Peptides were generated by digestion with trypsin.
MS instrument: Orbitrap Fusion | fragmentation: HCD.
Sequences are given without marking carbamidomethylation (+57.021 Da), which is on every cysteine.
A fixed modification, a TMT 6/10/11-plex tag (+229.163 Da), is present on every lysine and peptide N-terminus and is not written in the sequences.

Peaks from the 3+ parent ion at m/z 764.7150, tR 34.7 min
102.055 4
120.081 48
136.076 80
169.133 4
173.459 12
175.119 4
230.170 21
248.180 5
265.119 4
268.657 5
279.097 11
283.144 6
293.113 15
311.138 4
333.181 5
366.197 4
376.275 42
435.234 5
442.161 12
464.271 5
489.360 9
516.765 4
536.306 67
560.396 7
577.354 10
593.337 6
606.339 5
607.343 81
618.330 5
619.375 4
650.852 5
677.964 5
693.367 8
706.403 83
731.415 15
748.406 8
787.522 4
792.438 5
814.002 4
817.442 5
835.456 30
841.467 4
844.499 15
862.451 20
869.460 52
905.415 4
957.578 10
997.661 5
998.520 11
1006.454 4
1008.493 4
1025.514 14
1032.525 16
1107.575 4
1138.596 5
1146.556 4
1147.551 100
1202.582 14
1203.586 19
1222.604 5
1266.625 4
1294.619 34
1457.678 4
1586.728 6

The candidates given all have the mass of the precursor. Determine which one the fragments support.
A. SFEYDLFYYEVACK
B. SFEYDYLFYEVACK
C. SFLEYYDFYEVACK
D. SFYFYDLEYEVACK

Best fit: C
b and y ions matched in the spectrum: 11 for A, 12 for B, 15 for C and 11 for D.

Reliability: 0.99
Explained peaks: 102.055 immonium E, 120.081 immonium F, 136.076 immonium Y, 230.170 intact tag, 265.119 EY-CO internal, 268.657 y2(2+), 279.097 YD internal, 283.144 FY-CO internal, 293.113 EY internal, 311.138 FY internal, 376.275 y1, 442.161 YYD internal, 464.271 b2, 536.306 y2, 577.354 b3, 607.343 y3, 706.403 b4, 817.442 y5-H2O, 835.456 y5, 841.467 a5, 869.460 b5, 998.520 y6, 1032.525 b6, 1147.551 b7, 1266.625 a8, 1294.619 b8, 1457.678 b9, 1586.728 b10